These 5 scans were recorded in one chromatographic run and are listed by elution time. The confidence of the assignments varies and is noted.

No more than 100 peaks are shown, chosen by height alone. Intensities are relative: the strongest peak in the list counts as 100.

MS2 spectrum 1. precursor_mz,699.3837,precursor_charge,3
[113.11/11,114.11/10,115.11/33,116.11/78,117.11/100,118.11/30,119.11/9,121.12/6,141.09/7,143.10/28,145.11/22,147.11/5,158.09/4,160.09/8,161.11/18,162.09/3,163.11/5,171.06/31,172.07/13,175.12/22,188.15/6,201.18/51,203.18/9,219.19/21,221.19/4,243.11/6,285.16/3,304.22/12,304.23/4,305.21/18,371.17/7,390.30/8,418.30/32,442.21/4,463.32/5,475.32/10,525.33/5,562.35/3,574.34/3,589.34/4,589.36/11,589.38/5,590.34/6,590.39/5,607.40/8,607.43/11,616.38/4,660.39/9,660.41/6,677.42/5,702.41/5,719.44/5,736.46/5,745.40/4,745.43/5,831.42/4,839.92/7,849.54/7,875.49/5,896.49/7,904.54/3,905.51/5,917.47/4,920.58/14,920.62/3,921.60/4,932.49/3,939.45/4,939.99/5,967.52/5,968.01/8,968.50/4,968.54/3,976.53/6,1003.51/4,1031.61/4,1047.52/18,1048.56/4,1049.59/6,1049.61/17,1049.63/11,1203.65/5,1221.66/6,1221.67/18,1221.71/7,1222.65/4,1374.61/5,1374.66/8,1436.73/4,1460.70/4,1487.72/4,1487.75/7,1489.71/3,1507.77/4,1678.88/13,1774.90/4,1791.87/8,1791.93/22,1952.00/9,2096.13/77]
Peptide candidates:
- [+304.2054]-LGSFILNDMNASVVRR (60%)
Fragment ions:
113.11,reporter ion
114.11,reporter ion
115.11,reporter ion
116.11,reporter ion
117.11,reporter ion
118.11,reporter ion
119.11,reporter ion
121.12,reporter ion
158.09,y1-17
175.12,y1
305.21,cleaved tag
390.30,a1
418.30,b1
475.32,b2
562.35,b3
616.38,y5
831.42,y15-17^2
839.92,y15^2
932.49,y8
1031.61,b7-18
1047.52,y9
1049.63,b7
1678.88,y15

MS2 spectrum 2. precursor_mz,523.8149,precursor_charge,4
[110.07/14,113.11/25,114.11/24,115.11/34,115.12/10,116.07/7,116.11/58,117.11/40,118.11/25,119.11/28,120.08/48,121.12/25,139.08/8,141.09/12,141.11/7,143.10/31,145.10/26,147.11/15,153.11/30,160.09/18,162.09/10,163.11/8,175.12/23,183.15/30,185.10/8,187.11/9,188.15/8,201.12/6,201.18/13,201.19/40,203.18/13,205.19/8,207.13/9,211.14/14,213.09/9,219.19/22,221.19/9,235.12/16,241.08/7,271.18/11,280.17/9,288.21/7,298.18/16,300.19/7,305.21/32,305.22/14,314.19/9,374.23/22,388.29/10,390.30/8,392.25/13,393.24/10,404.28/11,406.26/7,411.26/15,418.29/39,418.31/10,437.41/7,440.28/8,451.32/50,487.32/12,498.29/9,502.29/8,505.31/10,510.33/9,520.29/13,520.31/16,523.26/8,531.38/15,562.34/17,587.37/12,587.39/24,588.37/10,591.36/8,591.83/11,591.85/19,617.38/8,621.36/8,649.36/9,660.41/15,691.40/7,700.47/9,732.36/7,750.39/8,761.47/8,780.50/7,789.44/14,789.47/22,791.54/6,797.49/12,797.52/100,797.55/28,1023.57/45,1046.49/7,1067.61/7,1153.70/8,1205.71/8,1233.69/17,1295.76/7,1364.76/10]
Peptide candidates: unknown

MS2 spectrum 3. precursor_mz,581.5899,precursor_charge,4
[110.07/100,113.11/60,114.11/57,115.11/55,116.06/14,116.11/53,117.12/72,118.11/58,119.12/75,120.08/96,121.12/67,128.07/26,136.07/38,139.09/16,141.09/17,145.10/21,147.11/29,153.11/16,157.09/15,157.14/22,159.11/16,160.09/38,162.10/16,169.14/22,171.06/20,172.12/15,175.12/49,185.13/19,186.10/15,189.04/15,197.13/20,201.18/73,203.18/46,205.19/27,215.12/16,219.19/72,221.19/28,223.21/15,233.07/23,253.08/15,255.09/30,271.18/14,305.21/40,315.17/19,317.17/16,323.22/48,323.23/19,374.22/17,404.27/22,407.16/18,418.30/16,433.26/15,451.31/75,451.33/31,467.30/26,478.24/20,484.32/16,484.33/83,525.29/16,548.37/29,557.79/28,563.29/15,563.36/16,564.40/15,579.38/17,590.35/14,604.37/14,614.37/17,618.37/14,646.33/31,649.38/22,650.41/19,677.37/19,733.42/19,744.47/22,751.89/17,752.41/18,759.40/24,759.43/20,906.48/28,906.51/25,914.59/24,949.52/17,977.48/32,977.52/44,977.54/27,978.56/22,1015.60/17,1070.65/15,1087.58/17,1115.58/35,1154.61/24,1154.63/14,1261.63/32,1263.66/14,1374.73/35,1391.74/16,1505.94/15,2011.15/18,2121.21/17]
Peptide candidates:
- [+304.2054]-IAQPGDHVSVTGIFLPVLR (50%)
Fragment ions:
110.07,Imm-H
113.11,reporter ion
114.11,reporter ion
115.11,reporter ion
116.11,reporter ion
117.12,reporter ion
118.11,reporter ion
119.12,reporter ion
121.12,reporter ion
175.12,y1
271.18,y2-17
305.21,cleaved tag
418.30,b1
484.32,y4
744.47,y6
1391.74,b11-18

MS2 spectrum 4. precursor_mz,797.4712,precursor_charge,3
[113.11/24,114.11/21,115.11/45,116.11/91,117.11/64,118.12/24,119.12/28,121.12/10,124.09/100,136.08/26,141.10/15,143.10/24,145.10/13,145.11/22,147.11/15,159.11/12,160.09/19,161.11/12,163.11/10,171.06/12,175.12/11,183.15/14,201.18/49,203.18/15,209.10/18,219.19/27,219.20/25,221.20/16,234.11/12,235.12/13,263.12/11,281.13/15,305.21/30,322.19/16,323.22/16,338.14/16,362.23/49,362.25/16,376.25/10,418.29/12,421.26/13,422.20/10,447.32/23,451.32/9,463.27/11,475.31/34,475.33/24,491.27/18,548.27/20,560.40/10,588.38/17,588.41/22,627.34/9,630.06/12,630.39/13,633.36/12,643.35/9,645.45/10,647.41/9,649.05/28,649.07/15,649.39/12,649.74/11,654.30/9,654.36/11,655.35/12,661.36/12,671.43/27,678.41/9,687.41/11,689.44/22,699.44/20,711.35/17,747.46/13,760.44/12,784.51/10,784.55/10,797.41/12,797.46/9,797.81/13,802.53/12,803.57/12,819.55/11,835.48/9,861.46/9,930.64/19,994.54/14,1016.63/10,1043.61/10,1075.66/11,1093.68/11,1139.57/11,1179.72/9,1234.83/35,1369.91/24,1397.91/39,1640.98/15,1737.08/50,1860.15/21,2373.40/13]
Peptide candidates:
- [+304.2054]-GGK[+304.2054]NK[+304.2054]DSEPNK[+304.2054] (40%)
Fragment ions:
113.11,reporter ion
114.11,reporter ion
115.11,reporter ion
116.11,reporter ion
117.11,reporter ion
118.12,reporter ion
119.12,reporter ion
121.12,reporter ion
305.21,cleaved tag
362.23,b1
451.32,y1
861.46,y5-17
1369.91,a5
1397.91,b5

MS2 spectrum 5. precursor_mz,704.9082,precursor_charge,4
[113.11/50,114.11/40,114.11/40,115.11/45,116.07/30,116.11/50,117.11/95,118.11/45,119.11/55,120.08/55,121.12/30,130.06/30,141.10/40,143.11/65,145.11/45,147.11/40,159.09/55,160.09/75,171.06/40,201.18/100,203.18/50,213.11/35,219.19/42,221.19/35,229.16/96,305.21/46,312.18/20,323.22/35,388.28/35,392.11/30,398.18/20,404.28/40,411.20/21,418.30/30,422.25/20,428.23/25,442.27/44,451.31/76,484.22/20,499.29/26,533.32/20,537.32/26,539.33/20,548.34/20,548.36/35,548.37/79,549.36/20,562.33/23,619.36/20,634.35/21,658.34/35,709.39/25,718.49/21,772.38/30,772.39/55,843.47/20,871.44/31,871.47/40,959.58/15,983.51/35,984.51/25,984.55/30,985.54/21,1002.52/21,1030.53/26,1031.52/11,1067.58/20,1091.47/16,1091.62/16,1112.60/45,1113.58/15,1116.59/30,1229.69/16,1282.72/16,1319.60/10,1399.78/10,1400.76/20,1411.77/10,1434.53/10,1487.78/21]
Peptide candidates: no reliable match

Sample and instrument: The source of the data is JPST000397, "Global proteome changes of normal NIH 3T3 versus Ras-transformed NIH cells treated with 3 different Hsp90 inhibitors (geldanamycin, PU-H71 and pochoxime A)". This sample is of Mus musculus origin. Sample details: material: cultured fibroblast cells; time: 24 h treatment; medium: DMEM with 10% fetal bovine serum; mixed in run: normal NIH-3T3 and Ras-transformed NIH-3T3 cells treated with vehicle (DMSO), geldanamycin, PU-H71 or pochoxime A. Cleavage enzyme: trypsin. For these measurements the instrument was TripleTOF 5600.